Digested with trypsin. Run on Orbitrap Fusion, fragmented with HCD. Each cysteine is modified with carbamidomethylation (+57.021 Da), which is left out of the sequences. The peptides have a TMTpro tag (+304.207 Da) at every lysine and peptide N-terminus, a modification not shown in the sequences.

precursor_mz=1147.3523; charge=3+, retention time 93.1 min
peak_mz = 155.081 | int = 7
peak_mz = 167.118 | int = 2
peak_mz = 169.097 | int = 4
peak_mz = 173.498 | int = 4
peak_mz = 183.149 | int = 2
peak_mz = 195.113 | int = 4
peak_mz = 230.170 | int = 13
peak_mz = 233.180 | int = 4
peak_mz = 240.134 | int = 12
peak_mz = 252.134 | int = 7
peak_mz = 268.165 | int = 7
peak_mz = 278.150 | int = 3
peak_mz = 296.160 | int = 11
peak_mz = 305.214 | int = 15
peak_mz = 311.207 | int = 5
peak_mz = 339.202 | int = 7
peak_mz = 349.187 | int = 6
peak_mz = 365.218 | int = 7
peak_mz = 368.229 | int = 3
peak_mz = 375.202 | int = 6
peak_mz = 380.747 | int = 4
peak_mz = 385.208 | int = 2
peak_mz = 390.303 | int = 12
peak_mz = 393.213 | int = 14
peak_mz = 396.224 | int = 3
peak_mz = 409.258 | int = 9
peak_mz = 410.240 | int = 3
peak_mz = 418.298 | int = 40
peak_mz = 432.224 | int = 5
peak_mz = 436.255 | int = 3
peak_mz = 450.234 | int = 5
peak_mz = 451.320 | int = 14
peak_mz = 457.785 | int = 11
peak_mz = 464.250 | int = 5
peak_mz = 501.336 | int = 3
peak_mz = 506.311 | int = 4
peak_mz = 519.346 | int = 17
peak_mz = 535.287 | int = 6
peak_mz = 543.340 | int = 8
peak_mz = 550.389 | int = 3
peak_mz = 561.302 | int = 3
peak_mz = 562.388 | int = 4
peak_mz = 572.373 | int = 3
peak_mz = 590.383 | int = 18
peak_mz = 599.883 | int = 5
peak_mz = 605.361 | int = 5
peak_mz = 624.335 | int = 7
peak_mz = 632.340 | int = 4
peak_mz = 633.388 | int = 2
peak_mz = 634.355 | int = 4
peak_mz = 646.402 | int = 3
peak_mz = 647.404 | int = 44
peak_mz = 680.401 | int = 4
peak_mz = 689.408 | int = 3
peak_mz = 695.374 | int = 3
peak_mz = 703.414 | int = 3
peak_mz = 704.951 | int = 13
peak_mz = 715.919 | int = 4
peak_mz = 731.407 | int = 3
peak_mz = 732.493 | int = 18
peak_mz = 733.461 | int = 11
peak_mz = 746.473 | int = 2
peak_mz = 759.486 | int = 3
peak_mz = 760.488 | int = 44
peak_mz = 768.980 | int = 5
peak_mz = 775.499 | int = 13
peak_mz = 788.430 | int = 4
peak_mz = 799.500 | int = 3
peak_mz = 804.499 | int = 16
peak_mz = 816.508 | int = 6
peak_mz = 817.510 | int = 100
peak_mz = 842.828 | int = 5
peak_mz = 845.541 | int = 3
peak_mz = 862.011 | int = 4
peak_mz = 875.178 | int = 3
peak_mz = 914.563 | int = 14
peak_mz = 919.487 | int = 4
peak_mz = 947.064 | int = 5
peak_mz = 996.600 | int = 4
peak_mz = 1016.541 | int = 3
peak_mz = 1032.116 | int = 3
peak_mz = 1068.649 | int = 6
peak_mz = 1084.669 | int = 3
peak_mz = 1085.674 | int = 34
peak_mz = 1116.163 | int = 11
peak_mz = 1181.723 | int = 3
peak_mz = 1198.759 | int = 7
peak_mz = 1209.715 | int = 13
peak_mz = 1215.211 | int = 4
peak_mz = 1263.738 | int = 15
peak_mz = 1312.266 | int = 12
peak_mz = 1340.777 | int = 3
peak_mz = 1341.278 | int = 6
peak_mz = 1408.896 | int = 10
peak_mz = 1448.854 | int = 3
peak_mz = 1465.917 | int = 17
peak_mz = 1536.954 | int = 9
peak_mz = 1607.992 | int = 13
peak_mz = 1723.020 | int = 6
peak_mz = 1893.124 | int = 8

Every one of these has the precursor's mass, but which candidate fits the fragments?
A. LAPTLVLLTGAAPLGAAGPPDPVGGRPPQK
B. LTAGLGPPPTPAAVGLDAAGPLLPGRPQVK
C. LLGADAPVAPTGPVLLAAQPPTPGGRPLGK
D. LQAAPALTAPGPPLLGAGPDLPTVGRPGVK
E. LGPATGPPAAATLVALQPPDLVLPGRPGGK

Option B. In terms of matched b and y ions, the counts are 2 for A, 35 for B, 6 for C, 3 for D and 5 for E.

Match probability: 0.99
Annotated peaks:
817.51: b6
760.49: b5
647.40: b4
418.30: b1
1085.67: y7
732.49: a5
590.38: b3
1465.92: y11
519.35: b2
804.50: y13^2
1263.74: y23^2
305.21: whole tag
393.21: int. PPPT
914.56: b7
451.32: y1
1607.99: y13
704.95: y10^2
775.50: y4
1209.72: b10
1312.27: y24^2
240.13: int. PAA
390.30: a1
733.46: y11^2
296.16: int. PPT
1116.16: y20^2
1408.90: y10
1536.95: y12
543.34: y7^2
1893.12: y16
1198.76: y8
339.20: int. PAAV
365.22: int. LGPP
252.13: int. GPP
268.17: int. LGP
155.08: int. GP
535.29: int. PPTPAA
1068.65: y7-NH3
1341.28: y25^2 isotope
349.19: int. GPPP
1723.02: y14
464.25: int. PPTPA
947.06: y16^2
768.98: y12^2
599.88: y8^2
562.39: a3
169.10: int. PA
996.60: y17^2
195.11: int. PP
862.01: y14^2
1215.21: y22^2
561.30: int. PPPTPA
572.37: b3-H2O
550.39: y2
278.15: int. PPT-H2O
396.22: int. PAAVG
799.50: b6-H2O
1032.12: y18^2
1181.72: y8-NH3
1340.78: y25^2
501.34: b2-H2O
1448.85: b13
167.12: int. PP-CO
385.21: int. VGLD